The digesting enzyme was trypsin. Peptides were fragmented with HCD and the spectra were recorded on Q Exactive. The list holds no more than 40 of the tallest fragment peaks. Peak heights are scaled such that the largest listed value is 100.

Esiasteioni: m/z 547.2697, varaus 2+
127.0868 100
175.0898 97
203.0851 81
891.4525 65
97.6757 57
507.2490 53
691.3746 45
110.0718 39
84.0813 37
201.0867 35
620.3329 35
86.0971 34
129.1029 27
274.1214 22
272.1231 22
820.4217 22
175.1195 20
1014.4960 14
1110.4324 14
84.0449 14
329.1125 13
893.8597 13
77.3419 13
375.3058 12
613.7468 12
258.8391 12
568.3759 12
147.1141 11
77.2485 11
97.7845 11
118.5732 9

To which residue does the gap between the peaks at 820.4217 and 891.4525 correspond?
The step is 71.0308; alanine (A) has residue mass 71.0371 and matches it.

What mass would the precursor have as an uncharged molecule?
1092.525 Da = 2 × (m/z − 1.00728).

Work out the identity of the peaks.
175.1195 y1; 507.2490 y5; 620.3329 y6; 691.3746 y7; 820.4217 y8; 891.4525 y9; 203.0851 b2; 274.1214 b3; 175.0898 a2; 201.0867 int. AE; 272.1231 int. AEA; 84.0449 immonium E-H2O; 86.0971 immonium L/I

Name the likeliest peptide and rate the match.
AMAEALSSASR
Match probability: 99%

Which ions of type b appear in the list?
b2 and b3.

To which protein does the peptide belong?
Major vault protein (LtaPh_3618500, A0A640KVT9, Leishmania tarentolae), residues 748 to 758.

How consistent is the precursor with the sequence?
Calculated m/z 547.2690 implies an error of +1.4 ppm.